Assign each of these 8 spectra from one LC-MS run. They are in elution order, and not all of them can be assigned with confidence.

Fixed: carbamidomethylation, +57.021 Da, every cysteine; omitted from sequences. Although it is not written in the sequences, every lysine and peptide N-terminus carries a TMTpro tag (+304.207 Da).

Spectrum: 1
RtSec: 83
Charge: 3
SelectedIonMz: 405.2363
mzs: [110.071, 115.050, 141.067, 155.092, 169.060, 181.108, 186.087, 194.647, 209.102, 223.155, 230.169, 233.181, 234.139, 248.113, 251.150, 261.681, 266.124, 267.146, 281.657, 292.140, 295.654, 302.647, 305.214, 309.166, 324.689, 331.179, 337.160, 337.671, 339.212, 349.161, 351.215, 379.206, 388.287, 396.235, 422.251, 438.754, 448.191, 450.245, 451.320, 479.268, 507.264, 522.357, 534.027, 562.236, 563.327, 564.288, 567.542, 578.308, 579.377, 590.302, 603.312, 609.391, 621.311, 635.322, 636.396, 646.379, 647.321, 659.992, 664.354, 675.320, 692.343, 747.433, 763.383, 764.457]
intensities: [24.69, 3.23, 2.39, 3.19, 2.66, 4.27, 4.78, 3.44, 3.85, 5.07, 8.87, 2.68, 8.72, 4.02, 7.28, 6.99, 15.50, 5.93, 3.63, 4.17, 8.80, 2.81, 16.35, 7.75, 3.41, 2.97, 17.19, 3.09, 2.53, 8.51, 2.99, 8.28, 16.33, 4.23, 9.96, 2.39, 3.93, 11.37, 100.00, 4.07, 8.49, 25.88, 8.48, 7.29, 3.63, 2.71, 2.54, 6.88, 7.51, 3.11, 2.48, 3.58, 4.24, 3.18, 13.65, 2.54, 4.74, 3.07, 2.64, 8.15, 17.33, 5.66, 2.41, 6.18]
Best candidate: unassigned

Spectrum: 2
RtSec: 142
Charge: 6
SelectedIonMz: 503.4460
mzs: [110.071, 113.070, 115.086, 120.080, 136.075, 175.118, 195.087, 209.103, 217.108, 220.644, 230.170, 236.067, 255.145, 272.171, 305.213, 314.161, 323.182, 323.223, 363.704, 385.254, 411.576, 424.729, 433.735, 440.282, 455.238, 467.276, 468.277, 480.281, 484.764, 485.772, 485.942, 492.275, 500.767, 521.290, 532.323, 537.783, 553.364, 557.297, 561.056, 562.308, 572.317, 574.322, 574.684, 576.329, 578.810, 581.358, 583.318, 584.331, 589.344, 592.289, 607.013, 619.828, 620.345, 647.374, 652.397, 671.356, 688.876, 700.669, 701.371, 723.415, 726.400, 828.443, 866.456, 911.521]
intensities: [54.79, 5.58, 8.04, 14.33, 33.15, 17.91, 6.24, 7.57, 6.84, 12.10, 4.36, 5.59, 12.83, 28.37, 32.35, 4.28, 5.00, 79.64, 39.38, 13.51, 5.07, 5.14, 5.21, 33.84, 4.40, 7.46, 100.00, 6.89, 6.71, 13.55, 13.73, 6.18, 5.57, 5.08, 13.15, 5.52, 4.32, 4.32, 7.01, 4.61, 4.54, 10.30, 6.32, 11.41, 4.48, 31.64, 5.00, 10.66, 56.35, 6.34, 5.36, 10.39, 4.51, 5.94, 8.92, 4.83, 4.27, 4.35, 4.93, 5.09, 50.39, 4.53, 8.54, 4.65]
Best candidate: unidentified

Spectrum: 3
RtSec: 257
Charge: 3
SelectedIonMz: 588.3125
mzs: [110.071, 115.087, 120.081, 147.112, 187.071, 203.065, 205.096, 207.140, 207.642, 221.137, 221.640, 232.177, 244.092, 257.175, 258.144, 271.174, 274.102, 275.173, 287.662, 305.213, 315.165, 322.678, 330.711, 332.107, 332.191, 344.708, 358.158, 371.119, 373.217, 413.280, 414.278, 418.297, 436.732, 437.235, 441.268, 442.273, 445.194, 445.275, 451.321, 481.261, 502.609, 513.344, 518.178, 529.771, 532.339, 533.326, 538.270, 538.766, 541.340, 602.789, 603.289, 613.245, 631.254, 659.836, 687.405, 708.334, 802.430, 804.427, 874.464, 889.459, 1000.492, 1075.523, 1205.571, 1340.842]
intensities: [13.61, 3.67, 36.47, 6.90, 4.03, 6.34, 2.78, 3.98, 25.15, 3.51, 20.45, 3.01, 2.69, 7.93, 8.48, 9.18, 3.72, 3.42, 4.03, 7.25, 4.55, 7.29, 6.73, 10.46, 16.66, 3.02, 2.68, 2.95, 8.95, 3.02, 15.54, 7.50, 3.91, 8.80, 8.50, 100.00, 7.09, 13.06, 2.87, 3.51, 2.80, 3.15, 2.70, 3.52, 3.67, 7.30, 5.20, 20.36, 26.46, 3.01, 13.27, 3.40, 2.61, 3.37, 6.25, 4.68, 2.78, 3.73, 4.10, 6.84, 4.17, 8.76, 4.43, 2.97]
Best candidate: unidentified

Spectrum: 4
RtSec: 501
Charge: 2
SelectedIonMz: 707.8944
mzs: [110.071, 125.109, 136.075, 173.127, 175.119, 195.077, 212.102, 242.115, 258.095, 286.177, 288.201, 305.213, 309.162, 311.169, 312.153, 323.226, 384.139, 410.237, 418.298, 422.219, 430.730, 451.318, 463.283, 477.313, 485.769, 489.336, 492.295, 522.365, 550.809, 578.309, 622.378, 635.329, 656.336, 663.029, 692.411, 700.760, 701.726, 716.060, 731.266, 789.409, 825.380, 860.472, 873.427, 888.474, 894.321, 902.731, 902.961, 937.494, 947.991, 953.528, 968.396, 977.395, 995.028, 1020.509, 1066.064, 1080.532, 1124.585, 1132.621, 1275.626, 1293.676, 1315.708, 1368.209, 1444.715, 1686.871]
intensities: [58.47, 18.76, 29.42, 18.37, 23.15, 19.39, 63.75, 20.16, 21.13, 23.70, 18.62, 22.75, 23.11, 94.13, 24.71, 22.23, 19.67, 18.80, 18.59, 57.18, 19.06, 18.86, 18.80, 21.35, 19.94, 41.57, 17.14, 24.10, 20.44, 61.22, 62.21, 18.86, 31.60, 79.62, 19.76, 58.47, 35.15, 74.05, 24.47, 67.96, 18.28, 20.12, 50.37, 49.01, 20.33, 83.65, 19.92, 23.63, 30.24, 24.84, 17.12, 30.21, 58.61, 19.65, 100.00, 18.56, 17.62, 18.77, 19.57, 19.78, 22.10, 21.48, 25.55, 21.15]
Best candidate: no reliable match

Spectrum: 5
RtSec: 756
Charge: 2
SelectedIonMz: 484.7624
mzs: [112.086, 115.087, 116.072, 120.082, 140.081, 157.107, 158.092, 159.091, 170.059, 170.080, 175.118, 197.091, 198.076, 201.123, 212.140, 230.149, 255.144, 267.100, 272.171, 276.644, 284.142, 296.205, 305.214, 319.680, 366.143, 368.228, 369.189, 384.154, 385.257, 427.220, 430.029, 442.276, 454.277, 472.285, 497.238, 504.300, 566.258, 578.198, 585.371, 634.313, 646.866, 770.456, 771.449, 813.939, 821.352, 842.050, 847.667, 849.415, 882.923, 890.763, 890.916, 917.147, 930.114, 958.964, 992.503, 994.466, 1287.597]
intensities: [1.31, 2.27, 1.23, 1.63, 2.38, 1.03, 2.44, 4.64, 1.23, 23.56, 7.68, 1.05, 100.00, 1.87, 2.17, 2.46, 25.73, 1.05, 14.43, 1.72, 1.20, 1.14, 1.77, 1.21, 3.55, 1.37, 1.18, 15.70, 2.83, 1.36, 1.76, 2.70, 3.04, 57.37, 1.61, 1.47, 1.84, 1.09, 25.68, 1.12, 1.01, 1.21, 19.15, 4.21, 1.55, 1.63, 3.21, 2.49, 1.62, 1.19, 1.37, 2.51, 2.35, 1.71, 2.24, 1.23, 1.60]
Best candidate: no reliable match

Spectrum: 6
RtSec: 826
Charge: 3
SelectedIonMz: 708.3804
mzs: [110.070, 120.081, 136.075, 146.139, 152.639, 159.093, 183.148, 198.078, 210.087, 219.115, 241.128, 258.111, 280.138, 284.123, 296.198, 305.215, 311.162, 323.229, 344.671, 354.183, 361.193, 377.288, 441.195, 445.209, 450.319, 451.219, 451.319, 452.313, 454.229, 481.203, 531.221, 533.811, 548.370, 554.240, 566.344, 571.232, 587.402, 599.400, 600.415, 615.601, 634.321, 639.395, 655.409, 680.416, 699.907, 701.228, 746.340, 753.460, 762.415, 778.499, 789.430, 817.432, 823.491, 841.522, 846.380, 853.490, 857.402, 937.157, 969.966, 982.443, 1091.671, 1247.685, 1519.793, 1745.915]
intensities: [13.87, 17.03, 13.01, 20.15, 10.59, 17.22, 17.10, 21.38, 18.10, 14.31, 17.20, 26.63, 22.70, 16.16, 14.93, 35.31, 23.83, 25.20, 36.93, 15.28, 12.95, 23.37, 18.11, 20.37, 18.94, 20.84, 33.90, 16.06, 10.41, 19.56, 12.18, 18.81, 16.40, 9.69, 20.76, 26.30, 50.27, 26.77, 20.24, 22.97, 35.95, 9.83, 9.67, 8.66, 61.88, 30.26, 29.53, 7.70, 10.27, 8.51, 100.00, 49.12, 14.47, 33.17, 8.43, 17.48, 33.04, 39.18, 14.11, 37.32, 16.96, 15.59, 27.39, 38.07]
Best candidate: unknown

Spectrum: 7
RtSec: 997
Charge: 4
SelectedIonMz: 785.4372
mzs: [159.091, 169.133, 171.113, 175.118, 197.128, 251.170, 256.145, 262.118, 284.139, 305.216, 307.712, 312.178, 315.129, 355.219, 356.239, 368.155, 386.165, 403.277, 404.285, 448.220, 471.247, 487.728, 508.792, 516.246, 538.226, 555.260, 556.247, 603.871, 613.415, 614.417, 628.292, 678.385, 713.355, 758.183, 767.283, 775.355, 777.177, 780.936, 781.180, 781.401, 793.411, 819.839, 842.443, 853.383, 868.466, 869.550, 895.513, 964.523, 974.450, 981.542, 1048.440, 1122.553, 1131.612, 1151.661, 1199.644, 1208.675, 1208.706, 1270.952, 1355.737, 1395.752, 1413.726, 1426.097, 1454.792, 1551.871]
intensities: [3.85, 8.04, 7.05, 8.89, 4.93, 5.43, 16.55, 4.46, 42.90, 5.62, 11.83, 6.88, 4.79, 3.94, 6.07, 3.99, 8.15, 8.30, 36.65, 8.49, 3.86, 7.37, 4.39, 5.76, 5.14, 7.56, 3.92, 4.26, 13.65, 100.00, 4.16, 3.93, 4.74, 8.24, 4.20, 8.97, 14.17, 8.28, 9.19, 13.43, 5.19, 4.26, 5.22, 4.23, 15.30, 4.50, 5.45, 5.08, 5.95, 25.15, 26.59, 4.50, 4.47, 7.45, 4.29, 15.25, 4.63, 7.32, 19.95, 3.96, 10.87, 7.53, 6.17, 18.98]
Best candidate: VPIPWVSGTSASTPVFGGILSLINEHR
Confidence: strong
Theoretical neutral mass: 3137.7198 Da | Mass error: -0.0 ppm | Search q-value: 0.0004 | Taxon: Homo sapiens
Fragment matches: 159.091 W immonium, 169.133 internal PV-CO, 171.113 internal GI, 175.118 y1, 197.128 internal PV, 256.145 internal PW-CO, 262.118 internal FGG, 284.139 internal PW, 305.216 intact tag, 312.178 y2, 404.285 b1, 538.226 y4-NH3, 555.260 y4, 614.417 b3, 678.385 y12^2+, 780.936 prec-H2O^4+, 781.180 prec-NH3^4+, 842.443 y24^3+, 868.466 y7, 964.523 y8-NH3, 981.542 y8, 1151.661 y10, 1208.675 y11, 1355.737 y12, 1454.792 y13, 1551.871 y14

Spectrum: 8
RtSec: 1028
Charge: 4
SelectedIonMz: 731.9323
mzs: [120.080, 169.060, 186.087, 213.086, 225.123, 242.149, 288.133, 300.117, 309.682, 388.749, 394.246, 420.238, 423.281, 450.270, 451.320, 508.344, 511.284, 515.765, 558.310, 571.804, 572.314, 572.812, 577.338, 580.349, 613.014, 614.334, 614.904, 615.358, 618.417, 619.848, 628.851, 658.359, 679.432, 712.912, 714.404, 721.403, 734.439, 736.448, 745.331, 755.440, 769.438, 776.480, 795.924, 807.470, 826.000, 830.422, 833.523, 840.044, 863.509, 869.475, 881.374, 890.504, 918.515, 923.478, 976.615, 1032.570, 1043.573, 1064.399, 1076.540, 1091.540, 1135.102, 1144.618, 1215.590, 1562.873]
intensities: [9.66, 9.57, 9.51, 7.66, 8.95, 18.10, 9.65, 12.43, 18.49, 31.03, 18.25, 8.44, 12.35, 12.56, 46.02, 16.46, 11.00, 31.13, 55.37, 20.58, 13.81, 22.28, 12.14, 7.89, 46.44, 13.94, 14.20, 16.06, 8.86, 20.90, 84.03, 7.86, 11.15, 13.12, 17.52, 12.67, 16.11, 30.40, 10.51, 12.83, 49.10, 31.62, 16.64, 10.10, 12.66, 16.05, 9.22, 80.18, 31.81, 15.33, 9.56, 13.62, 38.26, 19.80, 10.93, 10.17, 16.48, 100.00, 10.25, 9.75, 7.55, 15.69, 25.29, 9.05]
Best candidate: SLLDCHIIPALLQGLLSPDLK
Confidence: very strong
Theoretical neutral mass: 2923.7066 Da | Mass error: -2.2 ppm | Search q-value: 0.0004 | Taxon: Homo sapiens
Fragment matches: 300.117 internal SPD, 388.749 y4^2+, 451.320 y1, 515.765 b6^2+, 572.314 b7^2+, 580.349 internal PALLQG, 618.417 b3, 619.848 b8-H2O^2+, 628.851 b8^2+, 679.432 y3, 712.912 b10^2+, 769.438 b11^2+, 776.480 y4, 807.470 y19^3+, 826.000 y13-H2O^2+, 863.509 y5, 918.515 b14^2+, 976.615 y6

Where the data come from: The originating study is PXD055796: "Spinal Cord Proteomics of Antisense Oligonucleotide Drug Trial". Species sampled: Homo sapiens. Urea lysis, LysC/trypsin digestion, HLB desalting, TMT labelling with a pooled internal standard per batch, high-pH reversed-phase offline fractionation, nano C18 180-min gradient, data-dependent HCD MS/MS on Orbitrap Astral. The protease used was trypsin. MS/MS on Orbitrap Astral, fragmentation by HCD.